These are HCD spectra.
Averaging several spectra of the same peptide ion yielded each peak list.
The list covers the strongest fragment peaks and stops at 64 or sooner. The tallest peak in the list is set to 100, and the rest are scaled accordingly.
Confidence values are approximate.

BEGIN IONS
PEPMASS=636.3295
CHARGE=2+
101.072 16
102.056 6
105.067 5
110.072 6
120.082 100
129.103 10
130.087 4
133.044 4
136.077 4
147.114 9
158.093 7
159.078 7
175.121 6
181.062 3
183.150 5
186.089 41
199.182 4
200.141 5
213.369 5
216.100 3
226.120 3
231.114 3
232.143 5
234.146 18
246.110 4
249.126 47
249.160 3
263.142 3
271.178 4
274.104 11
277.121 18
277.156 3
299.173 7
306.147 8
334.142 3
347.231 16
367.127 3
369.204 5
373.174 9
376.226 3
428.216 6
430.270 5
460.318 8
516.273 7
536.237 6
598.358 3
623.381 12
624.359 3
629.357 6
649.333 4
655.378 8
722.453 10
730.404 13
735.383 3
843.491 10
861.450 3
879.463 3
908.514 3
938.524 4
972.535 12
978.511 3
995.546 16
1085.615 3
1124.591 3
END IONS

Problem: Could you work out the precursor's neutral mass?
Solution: The calculation (m/z − 1.00728) × 2 returns 1270.644 Da.

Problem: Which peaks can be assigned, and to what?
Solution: imm(E) = 102.056, imm(F) = 120.082, y1-H2O = 129.103, y1-NH3 = 130.087, imm(Y) = 136.077, y1 = 147.114, y2 = 234.146, internal SE[Carbamidomethyl]-CO = 246.110, a2 = 249.126, internal YI-CO = 249.160, internal VY = 263.142, internal SE[Carbamidomethyl] = 274.104, b2 = 277.121, internal YI = 277.156, y3 = 347.231, internal SE[Carbamidomethyl]V = 373.174, internal VYI = 376.226, y4 = 460.318, internal SE[Carbamidomethyl]VY = 536.237, y5 = 623.381, y6 = 722.453, y7 = 908.514, y8 = 995.546, y9 = 1124.591

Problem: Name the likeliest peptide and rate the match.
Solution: FESE[Carbamidomethyl]VYILSK - 0.99

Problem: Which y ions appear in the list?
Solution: y1, y2, y3, y4, y5, y6, y7, y8 and y9.

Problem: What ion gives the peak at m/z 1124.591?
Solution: Ion y9 is the peak at m/z 1124.591: the last 9 residues (ESEVYILSK), charge 1+.